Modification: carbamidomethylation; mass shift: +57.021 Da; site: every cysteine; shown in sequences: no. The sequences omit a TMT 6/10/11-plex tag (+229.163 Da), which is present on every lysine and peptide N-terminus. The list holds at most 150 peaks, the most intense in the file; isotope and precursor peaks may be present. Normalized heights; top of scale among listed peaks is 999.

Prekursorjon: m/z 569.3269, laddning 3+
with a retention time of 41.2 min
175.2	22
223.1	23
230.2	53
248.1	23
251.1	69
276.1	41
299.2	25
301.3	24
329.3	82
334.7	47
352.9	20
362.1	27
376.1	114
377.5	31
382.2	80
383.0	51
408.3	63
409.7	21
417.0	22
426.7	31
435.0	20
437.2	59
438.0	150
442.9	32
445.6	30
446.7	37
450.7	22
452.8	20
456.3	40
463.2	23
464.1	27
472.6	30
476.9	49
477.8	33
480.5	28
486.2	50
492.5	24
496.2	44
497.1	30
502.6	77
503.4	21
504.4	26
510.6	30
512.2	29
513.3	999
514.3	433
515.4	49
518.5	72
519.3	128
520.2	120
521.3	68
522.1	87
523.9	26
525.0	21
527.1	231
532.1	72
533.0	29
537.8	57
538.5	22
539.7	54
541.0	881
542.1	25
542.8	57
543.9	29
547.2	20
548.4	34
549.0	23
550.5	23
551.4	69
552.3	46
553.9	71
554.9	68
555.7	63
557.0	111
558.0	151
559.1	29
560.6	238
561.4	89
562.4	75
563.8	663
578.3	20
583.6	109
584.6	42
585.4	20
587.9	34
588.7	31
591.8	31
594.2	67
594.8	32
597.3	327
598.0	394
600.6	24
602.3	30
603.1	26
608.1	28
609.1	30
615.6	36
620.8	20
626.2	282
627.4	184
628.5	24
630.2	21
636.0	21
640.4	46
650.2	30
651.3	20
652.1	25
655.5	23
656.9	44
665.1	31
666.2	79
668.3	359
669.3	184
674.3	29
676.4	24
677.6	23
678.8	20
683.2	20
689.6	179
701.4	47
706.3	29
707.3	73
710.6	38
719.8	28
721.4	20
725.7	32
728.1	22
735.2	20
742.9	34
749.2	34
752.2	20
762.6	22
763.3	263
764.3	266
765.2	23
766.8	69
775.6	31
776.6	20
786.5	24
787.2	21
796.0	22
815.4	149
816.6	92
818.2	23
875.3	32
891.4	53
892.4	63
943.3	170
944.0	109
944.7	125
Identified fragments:
y4: 513.3
b8^2+: 541.0
y4 isotope: 514.3
b5: 668.3
b4 or b9^2+: 597.3
y5: 626.2
y6: 763.3
b5 isotope: 669.3
y12^2+: 689.6
b7: 943.3
b6: 815.4
y10^2+: 583.6
b6 isotope: 816.6
b3-H2O: 522.1
b1: 329.3
y7: 891.4
Suggested sequence: VPNGAFQHLPQLR, 0.99
Mods: only the fixed ones | Calculated monoisotopic mass: 1704.9627 Da | Matched intensity: 39% | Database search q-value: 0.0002 | From protein: Leucine-rich repeat-containing protein 3 (Lrrc3, P59034) | Residues: 79-91 | Taxon: Mus musculus | Measured neutral mass: 1704.959 Da | Order not shown by the fragments: P2-N3, G4-A5, P10-R13

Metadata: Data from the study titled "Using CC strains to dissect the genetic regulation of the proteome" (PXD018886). Taxon: Mus musculus. Conditions of this sample: material: liver; strain: Collaborative Cross inbred strains (mixed); mixed: 10 Collaborative Cross mice of both sexes plus pooled reference channel. Proteins were proteolysed with trypsin. Spectra were recorded on Orbitrap Fusion Lumos using CID fragmentation. Expect fragment mass errors of up to 0.5 m/z.